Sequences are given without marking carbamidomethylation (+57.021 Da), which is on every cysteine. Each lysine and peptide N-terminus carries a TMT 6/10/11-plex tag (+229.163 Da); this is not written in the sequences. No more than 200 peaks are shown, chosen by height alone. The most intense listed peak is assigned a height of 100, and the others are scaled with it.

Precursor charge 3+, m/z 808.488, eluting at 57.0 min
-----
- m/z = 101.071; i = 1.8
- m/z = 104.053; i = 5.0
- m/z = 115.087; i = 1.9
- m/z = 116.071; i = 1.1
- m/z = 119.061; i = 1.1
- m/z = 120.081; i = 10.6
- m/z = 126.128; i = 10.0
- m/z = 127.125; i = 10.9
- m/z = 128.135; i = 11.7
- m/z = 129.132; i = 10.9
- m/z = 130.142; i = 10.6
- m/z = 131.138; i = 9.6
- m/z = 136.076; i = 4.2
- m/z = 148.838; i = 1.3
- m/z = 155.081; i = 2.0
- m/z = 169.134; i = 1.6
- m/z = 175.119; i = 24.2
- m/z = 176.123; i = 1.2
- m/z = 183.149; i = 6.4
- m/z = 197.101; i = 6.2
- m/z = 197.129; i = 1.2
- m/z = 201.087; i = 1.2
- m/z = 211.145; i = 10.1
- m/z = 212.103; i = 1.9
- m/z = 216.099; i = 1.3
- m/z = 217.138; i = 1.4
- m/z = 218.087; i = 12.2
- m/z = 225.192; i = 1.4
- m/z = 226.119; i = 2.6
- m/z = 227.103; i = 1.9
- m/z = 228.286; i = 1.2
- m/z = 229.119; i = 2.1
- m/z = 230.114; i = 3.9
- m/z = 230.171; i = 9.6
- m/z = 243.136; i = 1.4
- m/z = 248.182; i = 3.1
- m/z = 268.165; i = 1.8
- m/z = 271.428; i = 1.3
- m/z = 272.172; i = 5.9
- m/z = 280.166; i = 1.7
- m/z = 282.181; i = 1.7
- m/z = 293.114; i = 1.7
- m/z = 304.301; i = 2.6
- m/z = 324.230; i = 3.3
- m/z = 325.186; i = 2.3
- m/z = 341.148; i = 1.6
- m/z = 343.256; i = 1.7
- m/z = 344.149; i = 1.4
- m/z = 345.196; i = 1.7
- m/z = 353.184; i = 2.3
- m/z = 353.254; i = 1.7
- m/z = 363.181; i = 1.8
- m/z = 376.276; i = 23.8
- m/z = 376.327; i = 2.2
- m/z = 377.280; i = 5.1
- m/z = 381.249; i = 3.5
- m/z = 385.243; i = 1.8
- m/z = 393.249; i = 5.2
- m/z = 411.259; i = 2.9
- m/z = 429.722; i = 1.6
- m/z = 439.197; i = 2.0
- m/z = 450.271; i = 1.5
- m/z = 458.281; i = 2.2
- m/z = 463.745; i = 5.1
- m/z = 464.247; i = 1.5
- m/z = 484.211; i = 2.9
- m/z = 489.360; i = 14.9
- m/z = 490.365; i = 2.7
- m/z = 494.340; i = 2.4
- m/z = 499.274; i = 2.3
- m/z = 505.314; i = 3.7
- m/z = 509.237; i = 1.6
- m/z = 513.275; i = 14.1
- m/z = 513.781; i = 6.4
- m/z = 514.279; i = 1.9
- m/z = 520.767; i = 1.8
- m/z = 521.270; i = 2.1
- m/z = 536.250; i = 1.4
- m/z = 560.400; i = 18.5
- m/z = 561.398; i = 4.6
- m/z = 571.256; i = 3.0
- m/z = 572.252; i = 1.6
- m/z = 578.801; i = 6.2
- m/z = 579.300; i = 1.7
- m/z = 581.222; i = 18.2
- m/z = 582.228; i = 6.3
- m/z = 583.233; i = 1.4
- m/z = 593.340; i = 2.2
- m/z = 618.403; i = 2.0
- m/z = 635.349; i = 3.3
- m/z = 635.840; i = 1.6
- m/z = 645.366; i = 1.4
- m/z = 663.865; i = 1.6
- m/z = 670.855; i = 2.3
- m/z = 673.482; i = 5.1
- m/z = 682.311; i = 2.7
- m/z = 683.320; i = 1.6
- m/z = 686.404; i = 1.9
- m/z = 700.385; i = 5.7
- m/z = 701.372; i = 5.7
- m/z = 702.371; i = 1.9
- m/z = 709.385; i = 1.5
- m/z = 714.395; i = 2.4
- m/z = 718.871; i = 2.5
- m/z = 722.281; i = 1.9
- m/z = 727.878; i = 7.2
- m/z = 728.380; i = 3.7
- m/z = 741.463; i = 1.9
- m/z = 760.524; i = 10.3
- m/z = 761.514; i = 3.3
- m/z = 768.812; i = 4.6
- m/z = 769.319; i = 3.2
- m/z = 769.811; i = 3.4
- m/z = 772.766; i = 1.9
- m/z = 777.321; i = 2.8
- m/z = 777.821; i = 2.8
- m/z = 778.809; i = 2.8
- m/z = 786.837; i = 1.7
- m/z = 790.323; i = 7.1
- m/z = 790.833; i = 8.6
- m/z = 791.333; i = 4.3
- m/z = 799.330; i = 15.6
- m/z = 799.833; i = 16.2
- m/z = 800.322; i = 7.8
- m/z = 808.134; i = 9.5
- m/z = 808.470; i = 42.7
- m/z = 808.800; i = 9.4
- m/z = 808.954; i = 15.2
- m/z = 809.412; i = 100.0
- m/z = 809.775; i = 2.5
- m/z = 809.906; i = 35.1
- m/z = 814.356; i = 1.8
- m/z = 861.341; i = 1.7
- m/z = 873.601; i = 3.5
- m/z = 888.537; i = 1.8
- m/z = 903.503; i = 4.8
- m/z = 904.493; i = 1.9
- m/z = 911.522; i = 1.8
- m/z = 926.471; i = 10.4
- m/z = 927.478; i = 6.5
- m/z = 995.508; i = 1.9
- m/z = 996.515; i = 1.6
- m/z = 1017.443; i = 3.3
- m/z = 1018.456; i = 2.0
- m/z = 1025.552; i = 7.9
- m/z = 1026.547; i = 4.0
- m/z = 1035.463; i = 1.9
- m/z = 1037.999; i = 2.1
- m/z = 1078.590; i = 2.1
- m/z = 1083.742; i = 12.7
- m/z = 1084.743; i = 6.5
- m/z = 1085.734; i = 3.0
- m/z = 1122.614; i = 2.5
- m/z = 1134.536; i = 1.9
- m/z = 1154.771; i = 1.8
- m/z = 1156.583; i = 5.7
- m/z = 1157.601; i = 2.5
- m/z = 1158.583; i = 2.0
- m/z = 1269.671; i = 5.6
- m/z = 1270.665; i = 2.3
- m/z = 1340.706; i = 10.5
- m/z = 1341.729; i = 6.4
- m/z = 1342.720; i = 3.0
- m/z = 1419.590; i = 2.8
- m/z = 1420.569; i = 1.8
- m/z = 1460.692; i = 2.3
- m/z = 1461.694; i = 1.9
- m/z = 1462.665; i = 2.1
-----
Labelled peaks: 376.276 [y1 +K], 489.360 [y2 +L], 560.400 [y3 +A], 673.482 [y4 +I], 760.524 [y5 +S], 873.601 [y6 +I], 1083.742 [y8 +PL], 1154.771 [y9 +A], 343.256 [b1 +I], 458.281 [b2 +N(deam)], 701.372 [b4 +QD], 926.471 [b6 +PQ], 1025.552 [b7 +V], 1156.583 [b8 +M], 1269.671 [b9 +L], 1340.706 [b10 +A], 282.181 [int LAP], 324.230 [int PLI], 325.186 [int PQV], 341.148 [int QDP], 385.243 [int ISIA], 411.259 [int PLIS], 101.071 [Imm-Q], 104.053 [Imm-M], 230.171 [intact tag], 126.128 [reporter], 127.125 [reporter], 128.135 [reporter], 129.132 [reporter], 130.142 [reporter], 131.138 [reporter], 377.280 [y1 iso1], 490.365 [y2 iso1], 561.398 [y3 iso1], 702.371 [b4 iso1], 927.478 [b6 iso1], 1026.547 [b7 iso1], 1084.743 [y8 iso1], 1270.665 [b9 iso1]
Interpretation: IN(deam)QDPQVMLAPLISIALK
Probability correct: 95%
Modified residues: deamidation on N2; Monoisotopic mass: 2422.4275 Da; Intensity explained: 29%; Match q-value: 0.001; From protein: Phosphoglucomutase-1 (Pgm1, P38652); Taxon: Rattus norvegicus; Order taken from the database: Q3-D4, P5-Q6, P11-L12

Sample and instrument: Derived from Rattus norvegicus. Sample details: material: adenohypophysis; multiplexed conditions: negative control and GnRH (gonadorelin) treated. Digested with trypsin. The mass spectrometer used was Q Exactive HF, with HCD as the fragmentation method.